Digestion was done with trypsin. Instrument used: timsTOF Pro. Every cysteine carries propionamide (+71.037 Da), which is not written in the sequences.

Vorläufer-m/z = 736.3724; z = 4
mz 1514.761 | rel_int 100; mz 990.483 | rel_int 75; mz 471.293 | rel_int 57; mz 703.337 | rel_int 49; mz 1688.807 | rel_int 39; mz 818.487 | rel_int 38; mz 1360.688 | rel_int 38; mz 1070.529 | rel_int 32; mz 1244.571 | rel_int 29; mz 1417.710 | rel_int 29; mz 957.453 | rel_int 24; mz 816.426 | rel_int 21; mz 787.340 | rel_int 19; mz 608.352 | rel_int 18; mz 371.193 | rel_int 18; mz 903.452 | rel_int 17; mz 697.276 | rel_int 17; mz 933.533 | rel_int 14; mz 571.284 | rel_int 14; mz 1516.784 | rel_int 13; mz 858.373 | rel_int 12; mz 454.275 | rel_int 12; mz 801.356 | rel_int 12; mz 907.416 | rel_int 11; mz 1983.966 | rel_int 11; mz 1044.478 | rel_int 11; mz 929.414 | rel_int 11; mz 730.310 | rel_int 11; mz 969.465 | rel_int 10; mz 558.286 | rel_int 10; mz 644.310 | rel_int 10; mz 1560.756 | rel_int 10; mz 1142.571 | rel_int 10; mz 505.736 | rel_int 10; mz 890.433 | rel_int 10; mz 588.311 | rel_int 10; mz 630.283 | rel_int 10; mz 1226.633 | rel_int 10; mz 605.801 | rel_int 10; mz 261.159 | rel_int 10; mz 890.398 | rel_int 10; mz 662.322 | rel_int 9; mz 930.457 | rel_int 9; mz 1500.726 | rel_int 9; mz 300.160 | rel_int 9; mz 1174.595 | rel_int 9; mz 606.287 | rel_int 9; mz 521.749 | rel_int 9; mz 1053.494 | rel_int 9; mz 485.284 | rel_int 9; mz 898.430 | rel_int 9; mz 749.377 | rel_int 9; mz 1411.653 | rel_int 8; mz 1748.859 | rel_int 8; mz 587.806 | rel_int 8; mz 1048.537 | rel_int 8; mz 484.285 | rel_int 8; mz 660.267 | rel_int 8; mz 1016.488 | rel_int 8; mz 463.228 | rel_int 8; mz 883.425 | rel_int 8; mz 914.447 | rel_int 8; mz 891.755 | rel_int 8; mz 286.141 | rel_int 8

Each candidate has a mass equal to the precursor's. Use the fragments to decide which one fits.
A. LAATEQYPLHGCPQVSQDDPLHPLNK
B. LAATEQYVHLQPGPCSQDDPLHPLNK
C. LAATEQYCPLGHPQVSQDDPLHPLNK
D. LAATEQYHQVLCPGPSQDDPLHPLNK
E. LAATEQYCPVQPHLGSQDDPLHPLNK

(D)
Ion matches (b and y): 6 for A, 8 for B, 6 for C, 12 for D and 6 for E.

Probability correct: 0.99
Matched peaks: y(2) = 261.16, y(4) = 471.29, y(5) = 608.35, y(7) = 818.49, y(9) = 1048.54, y(12) = 1360.69, y(13) = 1417.71, y(14) = 1514.76, y(15) = 1688.81, b(8) = 914.45, b(9)²⁺ = 521.75, b(10)²⁺ = 571.28, y(14)-NH3²⁺ = 749.38, b(12)-NH3 = 1411.65, b(16)-H2O = 1748.86, int. DPLH = 463.23